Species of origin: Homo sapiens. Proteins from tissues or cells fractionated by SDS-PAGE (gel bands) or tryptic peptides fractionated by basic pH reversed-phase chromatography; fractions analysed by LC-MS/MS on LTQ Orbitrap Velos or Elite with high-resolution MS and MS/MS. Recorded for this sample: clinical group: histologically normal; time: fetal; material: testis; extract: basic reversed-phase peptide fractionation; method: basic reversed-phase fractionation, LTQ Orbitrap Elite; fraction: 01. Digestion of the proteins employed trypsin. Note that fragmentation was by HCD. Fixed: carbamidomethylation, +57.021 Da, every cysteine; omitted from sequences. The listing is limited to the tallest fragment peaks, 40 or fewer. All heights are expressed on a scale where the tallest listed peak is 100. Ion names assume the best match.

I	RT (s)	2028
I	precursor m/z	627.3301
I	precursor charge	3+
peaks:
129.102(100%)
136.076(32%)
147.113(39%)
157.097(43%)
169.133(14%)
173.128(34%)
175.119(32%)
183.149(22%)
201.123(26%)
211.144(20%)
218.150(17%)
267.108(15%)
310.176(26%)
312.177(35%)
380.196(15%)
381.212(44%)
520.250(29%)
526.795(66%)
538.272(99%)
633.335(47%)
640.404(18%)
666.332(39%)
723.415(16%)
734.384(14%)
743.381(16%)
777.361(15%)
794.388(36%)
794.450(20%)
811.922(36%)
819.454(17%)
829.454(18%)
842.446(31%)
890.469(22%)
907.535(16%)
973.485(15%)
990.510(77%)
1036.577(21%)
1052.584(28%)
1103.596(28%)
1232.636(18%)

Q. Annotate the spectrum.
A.
175.119	y1 +R
312.177	y2 +H
538.272	y4 +PE
666.332	y5 +Q
794.388	y6 +Q
990.510	y8 +PV
1103.596	y9 +L
1232.636	y10 +E
811.922	y14²⁺
157.097	b1 +(+43.01)-L
890.469	b8
777.361	y6-NH3
973.485	y8-NH3
380.196	b7-H2O²⁺
129.102	a1
183.149	internal-LP-CO
211.144	internal-LP
267.108	internal-HE
520.250	internal-PGVHE
633.335	internal-PGVHEL

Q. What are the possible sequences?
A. (+43.01)-LTPGVHELPVQQPEHR - firm

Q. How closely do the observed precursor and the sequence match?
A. The m/z calculates to 627.3306, so the error is -0.8 ppm.